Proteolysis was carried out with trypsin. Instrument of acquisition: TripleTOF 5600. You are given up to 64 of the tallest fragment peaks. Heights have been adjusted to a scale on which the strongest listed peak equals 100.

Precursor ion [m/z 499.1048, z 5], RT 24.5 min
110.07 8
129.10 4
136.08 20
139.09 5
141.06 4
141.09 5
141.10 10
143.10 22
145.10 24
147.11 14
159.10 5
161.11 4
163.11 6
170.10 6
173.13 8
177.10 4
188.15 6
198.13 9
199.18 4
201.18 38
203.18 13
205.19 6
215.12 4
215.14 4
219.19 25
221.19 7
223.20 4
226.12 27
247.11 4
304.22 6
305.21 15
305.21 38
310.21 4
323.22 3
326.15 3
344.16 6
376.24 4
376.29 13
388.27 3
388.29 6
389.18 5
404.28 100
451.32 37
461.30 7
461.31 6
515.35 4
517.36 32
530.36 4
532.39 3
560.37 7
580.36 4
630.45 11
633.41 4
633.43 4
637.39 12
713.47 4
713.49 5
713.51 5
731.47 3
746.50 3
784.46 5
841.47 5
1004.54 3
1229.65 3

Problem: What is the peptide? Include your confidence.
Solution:
#1 (itraq8)-VILTVK(itraq8)PQYGFGEK(itraq8) (confident)

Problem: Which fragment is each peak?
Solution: 136.08 = imm. Y, 305.21 = cleaved tag, 376.29 = a1, 389.18 = internal PQY, 404.28 = b1, 451.32 = y1, 517.36 = b2, 580.36 = y2, 630.45 = b3, 637.39 = y3, 713.49 = b4-18, 746.50 = internal LTVK(itraq8), 784.46 = y4, 841.47 = y5, 1004.54 = y6, 1229.65 = y8

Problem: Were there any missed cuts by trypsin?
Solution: Missed sites: 0.